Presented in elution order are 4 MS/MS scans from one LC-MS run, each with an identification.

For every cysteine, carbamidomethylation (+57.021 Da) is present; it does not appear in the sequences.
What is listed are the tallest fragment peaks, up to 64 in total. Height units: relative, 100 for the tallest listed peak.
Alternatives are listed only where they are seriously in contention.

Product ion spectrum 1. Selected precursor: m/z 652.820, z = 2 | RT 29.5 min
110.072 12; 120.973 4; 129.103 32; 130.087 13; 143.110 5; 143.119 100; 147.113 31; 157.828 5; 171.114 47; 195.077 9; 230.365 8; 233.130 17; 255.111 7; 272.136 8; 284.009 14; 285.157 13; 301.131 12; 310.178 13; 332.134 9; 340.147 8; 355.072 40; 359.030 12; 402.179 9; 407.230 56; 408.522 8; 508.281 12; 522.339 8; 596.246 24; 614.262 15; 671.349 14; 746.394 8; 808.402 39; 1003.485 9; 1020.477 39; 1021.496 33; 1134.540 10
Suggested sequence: AVNPDHYTPYK
Probability: 99%
Calculated monoisotopic mass: 1303.6197 Da; Cleavages seen: 8 of 10; Source protein: Protein O-linked-mannose beta-1,4-N-acetylglucosaminyltransferase 2 (POMGNT2, Q8NAT1); Protein positions: 368-378; Taxon: Homo sapiens
What each peak is:
110.072: immonium H
129.103: y1-H2O
130.087: y1-NH3
143.119: a2
147.113: y1
171.114: b2
285.157: b3
301.131: internal HY
310.178: y2
402.179: internal HYT
407.230: y3
508.281: y4
614.262: internal PDHYT
671.349: y5
808.402: y6
1020.477: y8
1134.540: y9

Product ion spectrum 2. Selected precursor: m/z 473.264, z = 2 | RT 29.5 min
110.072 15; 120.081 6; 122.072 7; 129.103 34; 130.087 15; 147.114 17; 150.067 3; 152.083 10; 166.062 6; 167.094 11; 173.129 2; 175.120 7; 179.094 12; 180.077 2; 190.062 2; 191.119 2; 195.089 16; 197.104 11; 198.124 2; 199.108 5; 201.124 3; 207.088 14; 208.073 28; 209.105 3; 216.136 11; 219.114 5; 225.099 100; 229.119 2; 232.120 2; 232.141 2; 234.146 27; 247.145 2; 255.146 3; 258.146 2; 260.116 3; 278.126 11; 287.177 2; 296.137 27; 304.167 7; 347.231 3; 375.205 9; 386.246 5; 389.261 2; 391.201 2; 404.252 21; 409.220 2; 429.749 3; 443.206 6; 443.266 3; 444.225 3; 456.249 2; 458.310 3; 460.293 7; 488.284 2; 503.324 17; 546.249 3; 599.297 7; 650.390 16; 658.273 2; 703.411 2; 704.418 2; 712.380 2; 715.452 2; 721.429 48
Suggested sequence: SHAFVGLSK
Probability: 99%
Calculated monoisotopic mass: 944.5080 Da; Cleavages seen: 8 of 8; Source protein: Protein O-linked-mannose beta-1,4-N-acetylglucosaminyltransferase 2 (POMGNT2, Q8NAT1); Protein positions: 230-238; Taxon: Homo sapiens
What each peak is:
110.072: immonium H
120.081: immonium F
129.103: y1-H2O
130.087: y1-NH3
147.114: y1
173.129: internal LS-CO
191.119: internal AF-CO
197.104: a2
201.124: internal LS
207.088: b2-H2O
209.105: internal HA
216.136: y2-H2O
219.114: internal AF
225.099: b2
234.146: y2
247.145: internal FV
258.146: internal GLS
278.126: b3-H2O
296.137: b3
304.167: internal FVG
347.231: y3
375.205: internal AFVG
386.246: y4-H2O
391.201: b8-H2O++
404.252: y4
429.749: y8++
443.206: b4
503.324: y5
599.297: b6
650.390: y6
703.411: y7-H2O
712.380: b7
721.429: y7

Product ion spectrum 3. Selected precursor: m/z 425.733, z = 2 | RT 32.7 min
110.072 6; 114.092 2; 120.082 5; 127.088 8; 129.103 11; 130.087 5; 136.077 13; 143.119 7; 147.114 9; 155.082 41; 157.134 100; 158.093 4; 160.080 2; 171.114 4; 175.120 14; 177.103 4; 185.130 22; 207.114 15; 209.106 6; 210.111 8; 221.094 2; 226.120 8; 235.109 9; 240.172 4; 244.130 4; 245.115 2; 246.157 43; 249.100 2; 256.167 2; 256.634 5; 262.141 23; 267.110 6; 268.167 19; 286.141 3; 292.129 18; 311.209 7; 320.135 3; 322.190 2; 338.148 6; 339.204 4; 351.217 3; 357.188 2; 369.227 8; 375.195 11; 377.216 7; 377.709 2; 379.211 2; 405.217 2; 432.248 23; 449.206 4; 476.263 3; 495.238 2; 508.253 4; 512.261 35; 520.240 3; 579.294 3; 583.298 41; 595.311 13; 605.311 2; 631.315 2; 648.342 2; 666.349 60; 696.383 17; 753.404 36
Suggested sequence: PGLAHEAR
Probability: 99%
Calculated monoisotopic mass: 849.4457 Da; Cleavages seen: 7 of 7; Source protein: Protein O-linked-mannose beta-1,4-N-acetylglucosaminyltransferase 2 (POMGNT2, Q8NAT1); Protein positions: 183-190; Taxon: Homo sapiens
What each peak is:
110.072: immonium H
127.088: a2
155.082: b2
158.093: y1-NH3
175.120: y1
240.172: a3
246.157: y2
256.634: y4++
268.167: b3
311.209: a4
320.135: internal AHE-H2O
322.190: internal LAH
338.148: internal AHE
339.204: b4
357.188: y3-H2O
379.211: internal GLAH
476.263: b5
495.238: y4-NH3
512.261: y4
583.298: y5
605.311: b6
696.383: y6
753.404: y7

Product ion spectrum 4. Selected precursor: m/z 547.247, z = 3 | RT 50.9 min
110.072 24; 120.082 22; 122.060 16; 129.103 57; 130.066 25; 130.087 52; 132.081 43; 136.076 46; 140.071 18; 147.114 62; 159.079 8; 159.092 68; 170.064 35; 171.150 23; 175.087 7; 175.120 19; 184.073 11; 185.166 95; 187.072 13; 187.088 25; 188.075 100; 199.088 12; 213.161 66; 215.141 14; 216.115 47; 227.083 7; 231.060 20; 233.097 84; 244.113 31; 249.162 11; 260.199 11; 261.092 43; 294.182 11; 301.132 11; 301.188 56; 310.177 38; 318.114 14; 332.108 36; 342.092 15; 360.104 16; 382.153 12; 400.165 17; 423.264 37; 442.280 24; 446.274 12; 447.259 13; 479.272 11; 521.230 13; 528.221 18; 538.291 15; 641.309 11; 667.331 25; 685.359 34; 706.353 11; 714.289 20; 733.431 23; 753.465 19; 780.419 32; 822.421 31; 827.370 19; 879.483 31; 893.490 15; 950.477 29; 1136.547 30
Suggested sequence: MEGWGEGAHFDLYK
Probability: 99%
Calculated monoisotopic mass: 1638.7137 Da; Cleavages seen: 10 of 13; Source protein: Protein O-linked-mannose beta-1,4-N-acetylglucosaminyltransferase 2 (POMGNT2, Q8NAT1); Protein positions: 194-207; Taxon: Homo sapiens
What each peak is:
110.072: immonium H
120.082: immonium F
129.103: y1-H2O
130.087: y1-NH3
136.076: immonium Y
147.114: y1
159.092: immonium W
233.097: a2
261.092: b2
301.132: internal GWG
310.177: y2
318.114: b3
400.165: internal HFD
423.264: y3
538.291: y4
685.359: y5
822.421: y6
950.477: y8
1136.547: y10

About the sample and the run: The sample was taken from Homo sapiens. The peptide ions were fragmented by HCD.